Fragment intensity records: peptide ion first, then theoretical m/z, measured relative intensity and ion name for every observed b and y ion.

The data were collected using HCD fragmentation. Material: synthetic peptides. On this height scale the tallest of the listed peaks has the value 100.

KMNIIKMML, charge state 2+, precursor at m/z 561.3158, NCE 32
    [132.102]=65 y1
    [263.142]=57 y2
    [430.248]=28 b7 2+
    [487.270]=39 b4
    [495.768]=25 b8 2+
    [522.278]=70 y4
    [600.354]=100 b5
    [635.362]=30 y5
    [728.449]=42 b6
    [859.489]=63 b7
    [993.529]=26 y8

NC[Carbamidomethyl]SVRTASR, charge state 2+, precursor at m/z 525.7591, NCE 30
    [175.119]=100 y1
    [262.151]=7 y2
    [275.081]=60 b2
    [333.188]=9 y3
    [345.206]=7 y6 2+
    [362.113]=6 b3
    [388.722]=26 y7 2+
    [434.236]=30 y4
    [468.738]=9 y8 2+
    [617.282]=7 b5
    [876.399]=71 b8

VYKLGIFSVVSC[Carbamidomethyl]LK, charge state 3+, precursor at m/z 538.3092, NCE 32
    [147.113]=6 y1
    [260.197]=10 y2
    [263.139]=7 b2
    [303.668]=4 y5 2+
    [353.202]=2 y6 2+
    [391.234]=2 b3
    [411.250]=1 b7 2+
    [420.228]=13 y3
    [454.766]=3 b8 2+
    [504.318]=3 b4
    [507.260]=69 y4
    [561.340]=7 b5
    [606.328]=100 y5
    [674.424]=18 b6
    [675.894]=13 y12 2+
    [705.396]=31 y6
    [757.426]=7 y13 2+
    [792.428]=43 y7
    [821.492]=5 b7
    [908.524]=11 b8
    [939.497]=11 y8
    [1007.592]=4 b9
    [1052.581]=1 y9
    [1109.602]=8 y10
    [1222.686]=6 y11

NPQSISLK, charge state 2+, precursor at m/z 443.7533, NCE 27
    [147.113]=23 y1
    [212.103]=9 b2
    [260.197]=11 y2
    [340.162]=3 b3
    [347.229]=17 y3
    [386.732]=100 y7 2+
    [547.345]=27 y5
    [675.404]=14 y6
    [772.456]=7 y7

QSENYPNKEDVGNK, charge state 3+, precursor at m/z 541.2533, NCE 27
    [147.113]=4 y1
    [209.126]=1 y4 2+
    [216.098]=3 b2
    [261.156]=2 y2
    [266.640]=1 y5 2+
    [318.177]=9 y3
    [331.161]=1 y6 2+
    [345.140]=1 b3
    [395.209]=5 y7 2+
    [417.246]=18 y4
    [452.230]=7 y8 2+
    [459.183]=1 b4
    [481.222]=1 b8 2+
    [500.757]=100 y9 2+
    [532.273]=12 y5
    [545.744]=1 b9 2+
    [582.288]=28 y10 2+
    [603.257]=1 b10 2+
    [639.310]=15 y11 2+
    [661.315]=10 y6
    [703.831]=11 y12 2+
    [738.323]=2 b13 2+
    [747.347]=15 y13 2+
    [789.410]=2 y7
    [833.342]=1 b7
    [903.453]=2 y8
    [961.437]=1 b8
    [1000.506]=4 y9
    [1163.569]=1 y10

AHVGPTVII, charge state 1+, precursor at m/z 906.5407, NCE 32
    [209.103]=100 b2
    [308.172]=68 b3
    [365.193]=33 b4
    [542.355]=12 y5
    [563.294]=14 b6
    [599.376]=9 y6
    [662.362]=43 b7
    [698.445]=5 y7
    [775.446]=24 b8

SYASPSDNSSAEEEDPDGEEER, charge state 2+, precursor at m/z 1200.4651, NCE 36
    [175.119]=10 y1
    [251.103]=24 b2
    [304.162]=10 y2
    [322.140]=10 b3
    [409.172]=2 b4
    [433.204]=8 y3
    [619.268]=50 y5
    [734.295]=2 y6
    [831.348]=100 y7
    [946.375]=9 y8
    [996.383]=1 y18 2+
    [996.391]=1 b10
    [1075.417]=7 y9
    [1204.460]=9 y10
    [1333.503]=9 y11
    [1404.540]=9 y12
    [1491.572]=7 y13
    [1578.604]=5 y14
    [1692.647]=4 y15